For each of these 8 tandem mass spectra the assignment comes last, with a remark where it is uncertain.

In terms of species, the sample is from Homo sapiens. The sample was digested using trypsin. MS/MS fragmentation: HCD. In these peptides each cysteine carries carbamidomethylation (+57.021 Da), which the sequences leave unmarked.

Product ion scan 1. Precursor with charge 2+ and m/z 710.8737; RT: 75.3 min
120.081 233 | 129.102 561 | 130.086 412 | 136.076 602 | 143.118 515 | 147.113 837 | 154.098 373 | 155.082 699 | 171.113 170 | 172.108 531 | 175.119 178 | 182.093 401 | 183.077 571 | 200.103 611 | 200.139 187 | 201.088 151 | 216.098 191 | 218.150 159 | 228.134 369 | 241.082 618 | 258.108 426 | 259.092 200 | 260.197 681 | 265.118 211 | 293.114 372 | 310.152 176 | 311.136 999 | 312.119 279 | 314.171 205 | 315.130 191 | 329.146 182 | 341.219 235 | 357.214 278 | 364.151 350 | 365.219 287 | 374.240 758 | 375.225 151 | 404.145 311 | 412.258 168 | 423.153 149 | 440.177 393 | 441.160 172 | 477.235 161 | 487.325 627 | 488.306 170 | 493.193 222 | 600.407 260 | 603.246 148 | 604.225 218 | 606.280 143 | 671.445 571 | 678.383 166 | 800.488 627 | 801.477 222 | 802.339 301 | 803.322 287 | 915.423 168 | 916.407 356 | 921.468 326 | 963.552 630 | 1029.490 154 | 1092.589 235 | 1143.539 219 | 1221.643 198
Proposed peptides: {"QAQ(+0.98)EYEALLNIK": "highly likely, 95%"}
Ion assignments:
120.081 233 ? | 129.102 561 y1-18 | 130.086 412 y1-17 | 136.076 602 imm(Y) | 143.118 515 ? | 147.113 837 y1 | 154.098 373 ? | 155.082 699 ? | 171.113 170 ? | 172.108 531 a2 | 175.119 178 ? | 182.093 401 b2-18 | 183.077 571 b2-17 | 200.103 611 b2 | 200.139 187 LN-28 internal | 201.088 151 AQ(+0.98) internal | 216.098 191 ? | 218.150 159 ? | 228.134 369 LN internal | 241.082 618 Q(+0.98)E-18 internal | 258.108 426 ? | 259.092 200 Q(+0.98)E internal | 260.197 681 y2 | 265.118 211 EY-28 internal | 293.114 372 EY internal | 310.152 176 ? | 311.136 999 b3-18 | 312.119 279 b3-17 | 314.171 205 EAL internal | 315.130 191 ? | 329.146 182 b3 | 341.219 235 LLN internal | 357.214 278 y3-17 | 364.151 350 YEA internal | 365.219 287 ? | 374.240 758 y3 | 375.225 151 ? | 404.145 311 ? | 412.258 168 ALLN internal | 423.153 149 ? | 440.177 393 b4-18 | 441.160 172 b4-17 | 477.235 161 YEAL internal | 487.325 627 y4 | 488.306 170 ? | 493.193 222 AQ(+0.98)EY internal | 600.407 260 y5 | 603.246 148 b5-18 | 604.225 218 b5-17 | 606.280 143 ? | 671.445 571 y6 | 678.383 166 ? | 800.488 627 y7 | 801.477 222 ? | 802.339 301 ? | 803.322 287 b7-18 | 915.423 168 ? | 916.407 356 b8-18 | 921.468 326 ? | 963.552 630 y8 | 1029.490 154 b9-18 | 1092.589 235 y9 | 1143.539 219 b10-18 | 1221.643 198 y10

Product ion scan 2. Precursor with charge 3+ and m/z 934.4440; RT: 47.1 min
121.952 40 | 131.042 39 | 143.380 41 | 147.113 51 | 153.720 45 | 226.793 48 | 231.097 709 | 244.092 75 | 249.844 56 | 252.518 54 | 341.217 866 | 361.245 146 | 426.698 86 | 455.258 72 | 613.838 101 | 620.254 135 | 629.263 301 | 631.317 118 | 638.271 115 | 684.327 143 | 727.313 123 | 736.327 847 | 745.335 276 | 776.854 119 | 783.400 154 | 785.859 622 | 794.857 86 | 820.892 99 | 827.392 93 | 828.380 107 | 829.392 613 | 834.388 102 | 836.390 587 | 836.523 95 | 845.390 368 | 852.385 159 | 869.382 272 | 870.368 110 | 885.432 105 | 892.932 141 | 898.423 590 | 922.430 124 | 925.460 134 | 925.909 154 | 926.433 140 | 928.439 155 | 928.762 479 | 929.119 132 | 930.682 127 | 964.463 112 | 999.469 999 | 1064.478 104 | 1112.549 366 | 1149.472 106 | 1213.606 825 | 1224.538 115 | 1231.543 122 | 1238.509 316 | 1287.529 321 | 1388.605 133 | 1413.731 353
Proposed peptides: {"DM(+15.99)GGHSGGLSGTTTLTVTLTDVNDNPPK": "highly likely, 90%"}
Ion assignments:
121.952 40 ? | 131.042 39 ? | 143.380 41 ? | 147.113 51 y1 | 153.720 45 ? | 226.793 48 ? | 231.097 709 ? | 244.092 75 ? | 249.844 56 ? | 252.518 54 ? | 341.217 866 y3 | 361.245 146 ? | 426.698 86 ? | 455.258 72 y4 | 613.838 101 ? | 620.254 135 ? | 629.263 301 b14-18^2+ | 631.317 118 ? | 638.271 115 b14^2+ | 684.327 143 y6 | 727.313 123 ? | 736.327 847 b16-18^2+ | 745.335 276 b16^2+ | 776.854 119 ? | 783.400 154 y7 | 785.859 622 b17-18^2+ | 794.857 86 b17^2+ | 820.892 99 ? | 827.392 93 ? | 828.380 107 ? | 829.392 613 ? | 834.388 102 ? | 836.390 587 b18-18^2+ | 836.523 95 ? | 845.390 368 b18^2+ | 852.385 159 ? | 869.382 272 ? | 870.368 110 ? | 885.432 105 ? | 892.932 141 b19-18^2+ | 898.423 590 y8 | 922.430 124 ? | 925.460 134 ? | 925.909 154 ? | 926.433 140 ? | 928.439 155 prec-18^3+ | 928.762 479 prec-17^3+ | 929.119 132 ? | 930.682 127 ? | 964.463 112 ? | 999.469 999 y9 | 1064.478 104 ? | 1112.549 366 y10 | 1149.472 106 ? | 1213.606 825 y11 | 1224.538 115 ? | 1231.543 122 ? | 1238.509 316 ? | 1287.529 321 ? | 1388.605 133 b15 | 1413.731 353 y13

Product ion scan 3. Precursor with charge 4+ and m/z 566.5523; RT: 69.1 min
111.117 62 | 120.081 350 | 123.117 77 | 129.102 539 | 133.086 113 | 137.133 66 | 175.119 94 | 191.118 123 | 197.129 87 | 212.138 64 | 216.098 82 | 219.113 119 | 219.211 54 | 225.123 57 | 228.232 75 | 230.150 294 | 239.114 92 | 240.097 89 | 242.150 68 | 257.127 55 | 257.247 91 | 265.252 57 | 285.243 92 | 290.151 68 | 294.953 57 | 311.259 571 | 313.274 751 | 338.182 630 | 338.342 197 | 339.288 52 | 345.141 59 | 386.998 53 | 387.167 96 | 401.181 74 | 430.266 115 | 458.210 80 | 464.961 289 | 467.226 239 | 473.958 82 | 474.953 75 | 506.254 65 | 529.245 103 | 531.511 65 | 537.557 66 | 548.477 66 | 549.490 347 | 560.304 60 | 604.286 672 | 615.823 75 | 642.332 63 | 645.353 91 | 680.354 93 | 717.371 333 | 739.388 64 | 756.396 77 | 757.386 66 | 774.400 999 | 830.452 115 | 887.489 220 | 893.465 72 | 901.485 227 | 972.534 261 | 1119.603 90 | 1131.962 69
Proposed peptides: {"TKLSSQEIQQFAALLHEYR via the M+1 peak": "highly likely, 90%"}
Ion assignments:
111.117 62 ? | 120.081 350 imm(F) | 123.117 77 ? | 129.102 539 ? | 133.086 113 ? | 137.133 66 ? | 175.119 94 y1 | 191.118 123 FA-28 internal | 197.129 87 ? | 212.138 64 b2-18 | 216.098 82 SQ internal | 219.113 119 FA internal | 219.211 54 ? | 225.123 57 ? | 228.232 75 ? | 230.150 294 b2 | 239.114 92 ? | 240.097 89 ? | 242.150 68 IQ internal | 257.127 55 QQ internal | 257.247 91 ? | 265.252 57 ? | 285.243 92 ? | 290.151 68 FAA internal | 294.953 57 ? | 311.259 571 ? | 313.274 751 ? | 338.182 630 y2 | 338.342 197 ? | 339.288 52 ? | 345.141 59 SQE internal | 386.998 53 ? | 387.167 96 ? | 401.181 74 ? | 430.266 115 b4 | 458.210 80 ? | 464.961 289 ? | 467.226 239 y3 | 473.958 82 ? | 474.953 75 ? | 506.254 65 ? | 529.245 103 ? | 531.511 65 ? | 537.557 66 ? | 548.477 66 ? | 549.490 347 ? | 560.304 60 y9^2+ | 604.286 672 y4 | 615.823 75 y10-17^2+ | 642.332 63 ? | 645.353 91 b6 | 680.354 93 ? | 717.371 333 y5 | 739.388 64 ? | 756.396 77 b7-18 | 757.386 66 b7-17 | 774.400 999 b7 | 830.452 115 y6 | 887.489 220 b8 | 893.465 72 ? | 901.485 227 y7 | 972.534 261 y8 | 1119.603 90 y9 | 1131.962 69 ?

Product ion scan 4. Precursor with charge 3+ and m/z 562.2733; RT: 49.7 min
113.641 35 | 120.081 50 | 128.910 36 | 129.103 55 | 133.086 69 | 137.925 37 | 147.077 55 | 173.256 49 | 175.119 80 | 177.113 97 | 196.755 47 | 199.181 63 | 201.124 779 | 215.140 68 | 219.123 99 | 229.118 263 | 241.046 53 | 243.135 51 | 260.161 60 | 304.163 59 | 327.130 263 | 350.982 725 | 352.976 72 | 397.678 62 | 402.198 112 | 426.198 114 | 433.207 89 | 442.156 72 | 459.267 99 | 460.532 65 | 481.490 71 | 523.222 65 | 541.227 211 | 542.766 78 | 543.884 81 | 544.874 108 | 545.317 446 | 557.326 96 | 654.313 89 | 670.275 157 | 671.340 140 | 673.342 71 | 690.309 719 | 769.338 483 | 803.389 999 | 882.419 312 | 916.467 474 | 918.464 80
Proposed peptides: {"DLDPN(+0.98)NVIIEQEER": "about even, 55%", "DLDPNN(+0.98)VIIEQEER": "about even, 45%"}
Localization is not certain.
Ion assignments, assuming the first:
113.641 35 ? | 120.081 50 ? | 128.910 36 ? | 129.103 55 ? | 133.086 69 ? | 137.925 37 ? | 147.077 55 ? | 173.256 49 ? | 175.119 80 y1 | 177.113 97 ? | 196.755 47 ? | 199.181 63 ? | 201.124 779 a2 | 215.140 68 IE-28 internal | 219.123 99 ? | 229.118 263 b2 | 241.046 53 ? | 243.135 51 IE internal | 260.161 60 ? | 304.163 59 y2 | 327.130 263 PN(+0.98)N internal | 350.982 725 ? | 352.976 72 ? | 397.678 62 ? | 402.198 112 y6^2+ | 426.198 114 PN(+0.98)NV internal | 433.207 89 y3 | 442.156 72 DPN(+0.98)N internal | 459.267 99 ? | 460.532 65 ? | 481.490 71 ? | 523.222 65 ? | 541.227 211 ? | 542.766 78 ? | 543.884 81 ? | 544.874 108 ? | 545.317 446 ? | 557.326 96 ? | 654.313 89 ? | 670.275 157 b6 | 671.340 140 y11^2+ | 673.342 71 ? | 690.309 719 y5 | 769.338 483 b7 | 803.389 999 y6 | 882.419 312 b8 | 916.467 474 y7 | 918.464 80 ?

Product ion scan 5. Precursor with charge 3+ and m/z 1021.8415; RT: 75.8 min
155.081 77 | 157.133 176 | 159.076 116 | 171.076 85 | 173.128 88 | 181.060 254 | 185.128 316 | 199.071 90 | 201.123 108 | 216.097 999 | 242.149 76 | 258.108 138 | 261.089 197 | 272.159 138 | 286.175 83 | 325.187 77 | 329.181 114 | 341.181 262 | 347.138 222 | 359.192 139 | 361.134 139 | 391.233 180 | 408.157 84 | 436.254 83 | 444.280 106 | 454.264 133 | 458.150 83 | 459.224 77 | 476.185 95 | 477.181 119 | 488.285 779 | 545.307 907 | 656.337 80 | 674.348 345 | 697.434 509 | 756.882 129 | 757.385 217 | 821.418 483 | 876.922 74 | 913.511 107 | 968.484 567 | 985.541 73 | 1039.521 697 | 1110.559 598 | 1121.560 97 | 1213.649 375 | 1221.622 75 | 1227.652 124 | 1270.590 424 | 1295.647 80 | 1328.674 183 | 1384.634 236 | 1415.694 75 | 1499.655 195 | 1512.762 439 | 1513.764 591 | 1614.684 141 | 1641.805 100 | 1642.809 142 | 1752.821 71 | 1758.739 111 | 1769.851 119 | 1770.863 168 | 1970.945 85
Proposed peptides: {"SQMEFSISALSIQEPSN(+0.98)GTAASEPRPLSK": "highly likely, 90%"}
Ion assignments:
155.081 77 ? | 157.133 176 ? | 159.076 116 ? | 171.076 85 ? | 173.128 88 ? | 181.060 254 ? | 185.128 316 ? | 199.071 90 b2-17 | 201.123 108 ? | 216.097 999 b2 | 242.149 76 ? | 258.108 138 ? | 261.089 197 ? | 272.159 138 ISA internal | 286.175 83 ? | 325.187 77 ? | 329.181 114 SIQ internal | 341.181 262 ? | 347.138 222 b3 | 359.192 139 SISA internal | 361.134 139 SN(+0.98)GT internal | 391.233 180 ? | 408.157 84 MEF internal | 436.254 83 ? | 444.280 106 y4 | 454.264 133 ? | 458.150 83 ? | 459.224 77 ? | 476.185 95 b4 | 477.181 119 ? | 488.285 779 ? | 545.307 907 ? | 656.337 80 y13-17^2+ | 674.348 345 ? | 697.434 509 y6 | 756.882 129 y15^2+ | 757.385 217 y15^2+ isotope | 821.418 483 ? | 876.922 74 y17-17^2+ | 913.511 107 y8 | 968.484 567 ? | 985.541 73 ? | 1039.521 697 ? | 1110.559 598 ? | 1121.560 97 ? | 1213.649 375 y12 | 1221.622 75 ? | 1227.652 124 ? | 1270.590 424 ? | 1295.647 80 ? | 1328.674 183 y13 | 1384.634 236 ? | 1415.694 75 y14 | 1499.655 195 ? | 1512.762 439 y15 | 1513.764 591 y15 isotope | 1614.684 141 ? | 1641.805 100 y16 | 1642.809 142 y16 isotope | 1752.821 71 y17-17 | 1758.739 111 ? | 1769.851 119 y17 | 1770.863 168 y17 isotope | 1970.945 85 ?

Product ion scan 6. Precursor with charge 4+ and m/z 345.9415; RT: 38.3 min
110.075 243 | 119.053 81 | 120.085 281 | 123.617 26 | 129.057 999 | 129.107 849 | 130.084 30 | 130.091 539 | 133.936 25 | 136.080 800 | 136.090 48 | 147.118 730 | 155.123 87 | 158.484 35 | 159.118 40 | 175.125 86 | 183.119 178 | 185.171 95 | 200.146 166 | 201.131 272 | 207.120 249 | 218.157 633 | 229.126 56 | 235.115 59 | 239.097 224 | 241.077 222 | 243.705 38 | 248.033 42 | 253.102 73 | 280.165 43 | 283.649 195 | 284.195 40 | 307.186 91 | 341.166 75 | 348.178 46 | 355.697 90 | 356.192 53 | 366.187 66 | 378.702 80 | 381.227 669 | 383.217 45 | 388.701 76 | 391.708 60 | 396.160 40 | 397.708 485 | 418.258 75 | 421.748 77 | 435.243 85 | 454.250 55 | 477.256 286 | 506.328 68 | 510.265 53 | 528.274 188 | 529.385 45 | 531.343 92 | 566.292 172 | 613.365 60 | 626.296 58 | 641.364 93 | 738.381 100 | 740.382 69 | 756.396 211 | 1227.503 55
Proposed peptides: {"LVHKFDLM(+15.99)YAK": "about even, 60%"}
Ion assignments:
110.075 243 ? | 119.053 81 ? | 120.085 281 ? | 123.617 26 ? | 129.057 999 ? | 129.107 849 ? | 130.084 30 y1-17 | 130.091 539 ? | 133.936 25 ? | 136.080 800 ? | 136.090 48 ? | 147.118 730 ? | 155.123 87 ? | 158.484 35 ? | 159.118 40 ? | 175.125 86 ? | 183.119 178 ? | 185.171 95 ? | 200.146 166 ? | 201.131 272 ? | 207.120 249 ? | 218.157 633 ? | 229.126 56 ? | 235.115 59 ? | 239.097 224 ? | 241.077 222 ? | 243.705 38 ? | 248.033 42 ? | 253.102 73 ? | 280.165 43 ? | 283.649 195 ? | 284.195 40 ? | 307.186 91 ? | 341.166 75 ? | 348.178 46 ? | 355.697 90 ? | 356.192 53 ? | 366.187 66 ? | 378.702 80 ? | 381.227 669 ? | 383.217 45 ? | 388.701 76 ? | 391.708 60 ? | 396.160 40 ? | 397.708 485 ? | 418.258 75 ? | 421.748 77 ? | 435.243 85 ? | 454.250 55 ? | 477.256 286 ? | 506.328 68 ? | 510.265 53 ? | 528.274 188 ? | 529.385 45 ? | 531.343 92 ? | 566.292 172 ? | 613.365 60 ? | 626.296 58 ? | 641.364 93 ? | 738.381 100 ? | 740.382 69 ? | 756.396 211 ? | 1227.503 55 ?

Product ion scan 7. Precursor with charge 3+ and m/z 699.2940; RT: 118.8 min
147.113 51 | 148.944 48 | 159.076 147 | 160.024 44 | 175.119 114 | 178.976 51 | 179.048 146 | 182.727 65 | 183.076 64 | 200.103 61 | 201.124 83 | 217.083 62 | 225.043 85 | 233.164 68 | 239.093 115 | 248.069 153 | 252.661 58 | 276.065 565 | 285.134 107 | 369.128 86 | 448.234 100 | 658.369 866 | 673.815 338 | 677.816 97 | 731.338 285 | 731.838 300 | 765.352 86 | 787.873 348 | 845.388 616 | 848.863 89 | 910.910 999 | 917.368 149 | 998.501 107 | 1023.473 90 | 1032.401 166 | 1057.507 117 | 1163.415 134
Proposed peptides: {"N(+0.98)CMDIDECERNPLLCR": "almost certain, 99%"}
Ion assignments:
147.113 51 ? | 148.944 48 ? | 159.076 147 ? | 160.024 44 ? | 175.119 114 y1 | 178.976 51 ? | 179.048 146 ? | 182.727 65 ? | 183.076 64 ? | 200.103 61 ? | 201.124 83 ? | 217.083 62 ? | 225.043 85 ? | 233.164 68 ? | 239.093 115 ? | 248.069 153 a2 | 252.661 58 ? | 276.065 565 b2 | 285.134 107 ? | 369.128 86 ? | 448.234 100 y3 | 658.369 866 y5 | 673.815 338 y10^2+ | 677.816 97 ? | 731.338 285 y11^2+ | 731.838 300 y11^2+ isotope | 765.352 86 ? | 787.873 348 y12^2+ | 845.388 616 y13^2+ | 848.863 89 ? | 910.910 999 y14^2+ | 917.368 149 ? | 998.501 107 ? | 1023.473 90 ? | 1032.401 166 ? | 1057.507 117 ? | 1163.415 134 ?

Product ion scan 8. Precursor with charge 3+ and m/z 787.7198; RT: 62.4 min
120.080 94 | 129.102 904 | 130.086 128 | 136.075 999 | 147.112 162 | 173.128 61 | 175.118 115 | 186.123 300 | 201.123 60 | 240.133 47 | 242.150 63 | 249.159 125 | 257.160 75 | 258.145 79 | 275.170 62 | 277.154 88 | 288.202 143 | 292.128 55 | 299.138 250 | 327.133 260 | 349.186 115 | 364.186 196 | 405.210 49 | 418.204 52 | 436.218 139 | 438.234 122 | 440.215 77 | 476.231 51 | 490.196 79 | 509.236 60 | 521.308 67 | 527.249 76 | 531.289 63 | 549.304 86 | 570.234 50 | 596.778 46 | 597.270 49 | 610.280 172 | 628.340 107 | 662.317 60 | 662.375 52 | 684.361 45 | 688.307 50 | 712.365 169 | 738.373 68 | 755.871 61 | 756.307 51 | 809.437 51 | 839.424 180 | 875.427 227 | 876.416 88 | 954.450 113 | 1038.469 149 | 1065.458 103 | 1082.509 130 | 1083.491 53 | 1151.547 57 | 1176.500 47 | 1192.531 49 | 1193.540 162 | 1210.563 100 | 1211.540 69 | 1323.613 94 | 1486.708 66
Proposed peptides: {"YGKSLYYYIQQDTKGDYQK": "almost certain, 99%"}
Ion assignments:
120.080 94 ? | 129.102 904 y1-18 | 130.086 128 y1-17 | 136.075 999 imm(Y) | 147.112 162 y1 | 173.128 61 SL-28 internal | 175.118 115 ? | 186.123 300 GK internal | 201.123 60 SL internal | 240.133 47 ? | 242.150 63 IQ internal | 249.159 125 LY-28 internal | 257.160 75 y2-18 | 258.145 79 y2-17 | 275.170 62 y2 | 277.154 88 LY internal | 288.202 143 ? | 292.128 55 YQ internal | 299.138 250 YY-28 internal | 327.133 260 YY internal | 349.186 115 b3 | 364.186 196 SLY internal | 405.210 49 YIQ internal | 418.204 52 b4-18 | 436.218 139 b4 | 438.234 122 y3 | 440.215 77 LYY internal | 476.231 51 ? | 490.196 79 YYY internal | 509.236 60 ? | 521.308 67 a5 | 527.249 76 SLYY internal | 531.289 63 b5-18 | 549.304 86 b5 | 570.234 50 ? | 596.778 46 y10-18^2+ | 597.270 49 y10-17^2+ | 610.280 172 y5 | 628.340 107 ? | 662.317 60 ? | 662.375 52 ? | 684.361 45 ? | 688.307 50 ? | 712.365 169 b6 | 738.373 68 y6 | 755.871 61 ? | 756.307 51 ? | 809.437 51 ? | 839.424 180 y7 | 875.427 227 b7 | 876.416 88 ? | 954.450 113 y8 | 1038.469 149 ? | 1065.458 103 ? | 1082.509 130 y9 | 1083.491 53 ? | 1151.547 57 ? | 1176.500 47 ? | 1192.531 49 ? | 1193.540 162 y10-17 | 1210.563 100 y10 | 1211.540 69 ? | 1323.613 94 ? | 1486.708 66 y12